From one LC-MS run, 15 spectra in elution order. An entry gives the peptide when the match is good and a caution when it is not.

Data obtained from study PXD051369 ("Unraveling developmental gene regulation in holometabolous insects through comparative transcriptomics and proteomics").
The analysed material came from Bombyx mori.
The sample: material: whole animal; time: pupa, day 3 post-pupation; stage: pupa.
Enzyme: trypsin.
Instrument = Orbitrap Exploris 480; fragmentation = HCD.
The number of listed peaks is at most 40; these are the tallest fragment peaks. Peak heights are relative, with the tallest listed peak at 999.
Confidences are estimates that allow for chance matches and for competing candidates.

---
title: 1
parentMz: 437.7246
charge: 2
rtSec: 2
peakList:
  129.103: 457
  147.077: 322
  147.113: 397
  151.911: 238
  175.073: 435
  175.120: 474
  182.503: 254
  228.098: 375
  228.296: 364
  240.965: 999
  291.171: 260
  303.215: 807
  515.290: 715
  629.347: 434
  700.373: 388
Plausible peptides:
1) SSANPDKR (confidence 95%)
Cleavages seen: 5 of 7 | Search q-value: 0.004 | Residues whose order the peaks leave open: P5-D6
Ion assignments: a2 = 147.077, b2 = 175.073, y1 = 175.120, b3-H2O = 228.098, y2 = 303.215, y4 = 515.290, y5 = 629.347, y6 = 700.373

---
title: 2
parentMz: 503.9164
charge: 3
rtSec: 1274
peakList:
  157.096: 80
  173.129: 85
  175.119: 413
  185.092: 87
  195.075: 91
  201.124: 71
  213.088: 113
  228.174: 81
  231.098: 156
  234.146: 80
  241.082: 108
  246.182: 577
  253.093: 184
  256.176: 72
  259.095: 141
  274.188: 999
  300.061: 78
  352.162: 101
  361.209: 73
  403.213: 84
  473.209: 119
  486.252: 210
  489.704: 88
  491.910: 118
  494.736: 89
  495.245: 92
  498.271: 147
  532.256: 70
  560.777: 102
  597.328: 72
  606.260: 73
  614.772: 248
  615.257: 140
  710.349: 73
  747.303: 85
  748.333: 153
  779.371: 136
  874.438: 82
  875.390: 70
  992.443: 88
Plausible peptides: not identified

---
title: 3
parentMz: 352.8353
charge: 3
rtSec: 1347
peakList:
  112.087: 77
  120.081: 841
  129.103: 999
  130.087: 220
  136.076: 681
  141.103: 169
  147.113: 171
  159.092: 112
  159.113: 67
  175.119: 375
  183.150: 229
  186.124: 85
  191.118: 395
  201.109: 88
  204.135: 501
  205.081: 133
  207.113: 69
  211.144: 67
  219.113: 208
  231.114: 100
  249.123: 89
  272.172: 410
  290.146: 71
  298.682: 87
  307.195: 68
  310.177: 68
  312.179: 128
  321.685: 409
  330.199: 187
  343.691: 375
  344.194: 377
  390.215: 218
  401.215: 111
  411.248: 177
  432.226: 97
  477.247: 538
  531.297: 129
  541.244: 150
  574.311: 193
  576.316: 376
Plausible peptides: unassigned

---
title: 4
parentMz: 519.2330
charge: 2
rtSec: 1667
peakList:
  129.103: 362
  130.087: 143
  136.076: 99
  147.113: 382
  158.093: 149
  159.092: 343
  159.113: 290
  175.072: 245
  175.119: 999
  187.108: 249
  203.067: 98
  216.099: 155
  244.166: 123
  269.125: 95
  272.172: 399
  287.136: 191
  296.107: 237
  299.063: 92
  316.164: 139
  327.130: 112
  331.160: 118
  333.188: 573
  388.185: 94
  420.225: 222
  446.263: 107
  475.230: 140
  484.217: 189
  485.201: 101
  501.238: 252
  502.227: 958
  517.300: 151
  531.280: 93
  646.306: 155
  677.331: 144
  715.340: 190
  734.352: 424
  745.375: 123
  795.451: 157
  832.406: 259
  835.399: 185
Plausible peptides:
1) DSTGC(cam)AIGEK (confidence 98%)
Cleavages seen: 6 of 9 | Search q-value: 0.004 | Residues whose order the peaks leave open: D1-S2, I7-E9
Ion assignments: y1-H2O = 129.103, y1-NH3 = 130.087, y1 = 147.113, a2 = 175.072, b2 = 203.067, y4 = 446.263, y5 = 517.300, y6 = 677.331, y7 = 734.352, y8 = 835.399

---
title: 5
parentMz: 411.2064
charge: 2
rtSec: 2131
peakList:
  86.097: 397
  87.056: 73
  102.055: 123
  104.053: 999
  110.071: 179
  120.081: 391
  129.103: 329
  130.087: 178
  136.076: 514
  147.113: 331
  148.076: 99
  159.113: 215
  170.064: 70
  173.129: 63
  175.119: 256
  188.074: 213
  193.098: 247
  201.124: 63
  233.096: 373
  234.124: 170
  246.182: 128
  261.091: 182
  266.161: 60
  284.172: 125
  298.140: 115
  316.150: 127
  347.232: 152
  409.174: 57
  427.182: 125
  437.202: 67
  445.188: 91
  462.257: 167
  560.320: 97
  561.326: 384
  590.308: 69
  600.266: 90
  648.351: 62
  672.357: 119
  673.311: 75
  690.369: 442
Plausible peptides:
1) MEVDTVK (confidence 98%)
Cleavages seen: 6 of 6 | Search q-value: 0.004 | Residues whose order the peaks leave open: none
Ion assignments: Imm-E = 102.055, Imm-M = 104.053, y1-H2O = 129.103, y1-NH3 = 130.087, y1 = 147.113, int(TV-CO) = 173.129, int(TV) = 201.124, a2 = 233.096, y2 = 246.182, b2 = 261.091, int(VDT-H2O) = 298.140, int(VDT) = 316.150, y3 = 347.232, y4 = 462.257, y5 = 561.326, y6-H2O = 672.357, y6 = 690.369

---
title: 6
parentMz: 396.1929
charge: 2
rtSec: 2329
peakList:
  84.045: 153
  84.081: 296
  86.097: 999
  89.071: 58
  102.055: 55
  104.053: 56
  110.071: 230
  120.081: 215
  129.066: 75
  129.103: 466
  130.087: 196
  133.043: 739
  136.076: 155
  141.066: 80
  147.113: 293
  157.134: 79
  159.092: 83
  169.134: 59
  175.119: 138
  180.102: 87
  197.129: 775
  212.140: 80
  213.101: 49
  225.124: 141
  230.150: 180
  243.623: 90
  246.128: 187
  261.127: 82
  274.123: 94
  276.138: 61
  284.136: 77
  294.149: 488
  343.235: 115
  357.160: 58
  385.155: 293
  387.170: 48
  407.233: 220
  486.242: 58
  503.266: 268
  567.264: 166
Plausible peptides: unidentified

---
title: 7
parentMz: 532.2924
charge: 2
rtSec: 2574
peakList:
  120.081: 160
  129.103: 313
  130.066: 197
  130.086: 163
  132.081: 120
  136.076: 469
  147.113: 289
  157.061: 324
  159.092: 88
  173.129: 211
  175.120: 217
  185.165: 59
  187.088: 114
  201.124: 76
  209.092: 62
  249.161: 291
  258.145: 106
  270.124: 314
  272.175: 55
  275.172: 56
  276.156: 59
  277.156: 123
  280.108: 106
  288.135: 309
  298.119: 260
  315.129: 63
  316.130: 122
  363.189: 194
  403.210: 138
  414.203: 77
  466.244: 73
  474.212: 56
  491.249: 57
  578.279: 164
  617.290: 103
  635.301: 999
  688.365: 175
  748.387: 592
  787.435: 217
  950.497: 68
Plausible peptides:
1) IYVGEQVQK (confidence 90%)
Cleavages seen: 5 of 8 | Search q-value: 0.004 | Residues whose order the peaks leave open: G4-V7
Ion assignments: y1-H2O = 129.103, y1-NH3 = 130.086, Imm-Y = 136.076, y1 = 147.113, a2 = 249.161, y2-NH3 = 258.145, y2 = 275.172, b2 = 277.156, int(GEQ) = 315.129, int(VGEQ) = 414.203, y6 = 688.365, y7 = 787.435, y8 = 950.497

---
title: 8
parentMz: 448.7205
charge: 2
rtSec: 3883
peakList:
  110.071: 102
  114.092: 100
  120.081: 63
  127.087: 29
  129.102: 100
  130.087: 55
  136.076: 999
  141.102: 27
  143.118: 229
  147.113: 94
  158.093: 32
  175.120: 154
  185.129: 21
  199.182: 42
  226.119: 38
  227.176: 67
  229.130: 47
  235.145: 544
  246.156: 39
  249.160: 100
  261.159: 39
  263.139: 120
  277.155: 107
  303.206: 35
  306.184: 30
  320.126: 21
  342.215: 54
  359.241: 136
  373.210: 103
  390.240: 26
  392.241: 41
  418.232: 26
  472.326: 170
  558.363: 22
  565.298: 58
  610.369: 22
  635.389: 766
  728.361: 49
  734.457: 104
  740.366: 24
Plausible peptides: no peptide assigned

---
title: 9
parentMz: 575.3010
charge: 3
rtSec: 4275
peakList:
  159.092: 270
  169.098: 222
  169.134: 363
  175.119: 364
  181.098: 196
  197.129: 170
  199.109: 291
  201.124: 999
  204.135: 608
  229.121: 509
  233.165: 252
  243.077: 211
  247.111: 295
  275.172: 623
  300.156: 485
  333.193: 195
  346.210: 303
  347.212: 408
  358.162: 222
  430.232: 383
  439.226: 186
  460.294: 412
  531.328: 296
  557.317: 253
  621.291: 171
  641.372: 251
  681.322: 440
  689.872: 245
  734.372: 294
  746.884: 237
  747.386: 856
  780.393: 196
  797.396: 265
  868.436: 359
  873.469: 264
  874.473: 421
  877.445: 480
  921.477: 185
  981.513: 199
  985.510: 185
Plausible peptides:
1) FTKDEIIPVAGQYDK (confidence 90%)
Cleavages seen: 5 of 14 | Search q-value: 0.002 | Residues whose order the peaks leave open: F1-E5, A10-K15
Ion assignments: y8++ = 439.226, b5 = 621.291, y6 = 681.322, b6 = 734.372, y7 = 780.393, y8 = 877.445

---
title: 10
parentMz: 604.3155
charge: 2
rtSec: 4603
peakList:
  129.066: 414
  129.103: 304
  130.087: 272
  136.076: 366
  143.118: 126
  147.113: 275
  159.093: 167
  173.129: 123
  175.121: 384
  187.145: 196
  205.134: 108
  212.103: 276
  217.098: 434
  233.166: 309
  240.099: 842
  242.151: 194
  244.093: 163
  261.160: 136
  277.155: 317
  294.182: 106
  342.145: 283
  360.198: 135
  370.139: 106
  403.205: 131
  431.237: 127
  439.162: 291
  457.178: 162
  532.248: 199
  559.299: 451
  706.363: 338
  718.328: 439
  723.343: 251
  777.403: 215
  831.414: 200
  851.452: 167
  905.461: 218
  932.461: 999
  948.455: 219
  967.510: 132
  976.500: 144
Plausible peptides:
1) ADGLTEEVVFK (confidence 80%)
Ion assignments: y1-H2O = 129.103, y1-NH3 = 130.087, y1 = 147.113, b3 = 244.093, y2-NH3 = 277.155, y2 = 294.182, y7 = 851.452
Looks chimeric with: EHTLNQLAGAAFGAAGQR (3+, m/z 604.65): y1 = 175.121, y3 = 360.198, y4 = 431.237, y6 = 559.299, y7 = 706.363, b6 = 723.343, y8 = 777.403, y10 = 905.461, y11 = 976.500

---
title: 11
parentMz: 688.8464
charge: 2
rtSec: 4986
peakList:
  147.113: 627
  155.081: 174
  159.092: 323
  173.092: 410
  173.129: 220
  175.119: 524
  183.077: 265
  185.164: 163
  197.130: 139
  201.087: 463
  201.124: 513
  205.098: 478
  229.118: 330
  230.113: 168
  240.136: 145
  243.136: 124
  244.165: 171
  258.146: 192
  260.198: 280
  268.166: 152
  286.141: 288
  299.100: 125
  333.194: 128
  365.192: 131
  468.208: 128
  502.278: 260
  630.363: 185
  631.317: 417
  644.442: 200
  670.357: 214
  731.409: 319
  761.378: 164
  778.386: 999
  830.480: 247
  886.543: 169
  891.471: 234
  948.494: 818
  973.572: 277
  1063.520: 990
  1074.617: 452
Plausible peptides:
1) EAIDGLFENNVR (confidence 99%)
Cleavages seen: 8 of 11 | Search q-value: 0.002 | Residues whose order the peaks leave open: E1-A2, N9-V11
Ion assignments: a2 = 173.092, y1 = 175.119, b2-H2O = 183.077, b2 = 201.087, int(ID-CO) = 201.124, int(ID) = 229.118, int(IDG) = 286.141, b5-H2O = 468.208, y4 = 502.278, y5 = 631.317, y6 = 778.386, y7 = 891.471, y8 = 948.494, y9 = 1063.520

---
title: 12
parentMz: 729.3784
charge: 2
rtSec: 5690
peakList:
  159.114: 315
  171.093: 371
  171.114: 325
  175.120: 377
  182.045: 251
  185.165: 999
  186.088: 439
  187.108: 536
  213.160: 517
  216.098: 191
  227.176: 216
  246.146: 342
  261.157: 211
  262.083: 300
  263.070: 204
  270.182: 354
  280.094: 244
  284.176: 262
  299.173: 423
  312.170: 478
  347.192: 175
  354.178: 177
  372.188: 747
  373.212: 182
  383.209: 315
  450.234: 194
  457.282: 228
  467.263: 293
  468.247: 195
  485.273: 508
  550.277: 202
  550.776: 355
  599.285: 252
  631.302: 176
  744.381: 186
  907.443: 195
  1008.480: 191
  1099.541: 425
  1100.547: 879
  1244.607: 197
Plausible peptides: unassigned

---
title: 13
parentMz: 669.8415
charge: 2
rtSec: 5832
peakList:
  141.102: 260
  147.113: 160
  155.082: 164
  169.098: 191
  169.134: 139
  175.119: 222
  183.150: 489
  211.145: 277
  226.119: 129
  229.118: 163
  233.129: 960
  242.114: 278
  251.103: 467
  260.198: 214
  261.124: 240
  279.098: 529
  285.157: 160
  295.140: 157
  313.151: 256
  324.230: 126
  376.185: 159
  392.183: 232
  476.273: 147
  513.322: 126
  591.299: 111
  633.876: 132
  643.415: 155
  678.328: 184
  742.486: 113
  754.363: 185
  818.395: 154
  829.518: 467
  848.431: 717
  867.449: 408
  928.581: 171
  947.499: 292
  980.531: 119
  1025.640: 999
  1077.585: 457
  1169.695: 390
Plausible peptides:
1) DYLVGLAMETAR (confidence 85%)
Cleavages seen: 5 of 11 | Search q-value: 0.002 | Residues whose order the peaks leave open: D1-Y2, G5-L6, A7-A11
Ion assignments: y1 = 175.119, a2 = 251.103, b2 = 279.098, b3 = 392.183, y6 = 678.328, y8 = 848.431, y9 = 947.499
Looks chimeric with: APGSPVSVLILER (2+, m/z 669.40): b2 = 169.098, b3 = 226.119, b4 = 313.151, y5 = 643.415, y6 = 742.486, y7 = 829.518, y8 = 928.581, y9 = 1025.640, y11 = 1169.695

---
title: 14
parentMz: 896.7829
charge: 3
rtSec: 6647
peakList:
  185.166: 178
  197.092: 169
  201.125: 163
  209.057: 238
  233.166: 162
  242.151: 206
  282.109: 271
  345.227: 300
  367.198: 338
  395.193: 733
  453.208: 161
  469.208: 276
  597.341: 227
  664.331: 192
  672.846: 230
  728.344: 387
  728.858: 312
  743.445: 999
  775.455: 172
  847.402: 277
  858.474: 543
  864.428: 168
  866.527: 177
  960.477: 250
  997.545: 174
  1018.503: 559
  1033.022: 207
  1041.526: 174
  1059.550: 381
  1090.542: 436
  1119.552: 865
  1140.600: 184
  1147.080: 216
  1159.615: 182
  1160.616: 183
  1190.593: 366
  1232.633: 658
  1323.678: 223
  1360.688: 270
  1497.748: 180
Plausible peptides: none found

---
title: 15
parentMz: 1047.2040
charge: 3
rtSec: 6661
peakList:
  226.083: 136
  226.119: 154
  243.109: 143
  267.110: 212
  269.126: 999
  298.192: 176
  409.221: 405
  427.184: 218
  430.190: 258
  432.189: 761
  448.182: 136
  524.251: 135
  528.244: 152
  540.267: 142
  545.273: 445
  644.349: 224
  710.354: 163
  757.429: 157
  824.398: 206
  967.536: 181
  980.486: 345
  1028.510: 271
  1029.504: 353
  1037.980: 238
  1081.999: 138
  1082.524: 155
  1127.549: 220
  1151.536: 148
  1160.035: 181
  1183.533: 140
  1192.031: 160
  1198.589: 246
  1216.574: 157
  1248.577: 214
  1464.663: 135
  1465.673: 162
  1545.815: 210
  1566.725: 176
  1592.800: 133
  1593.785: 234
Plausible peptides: not identified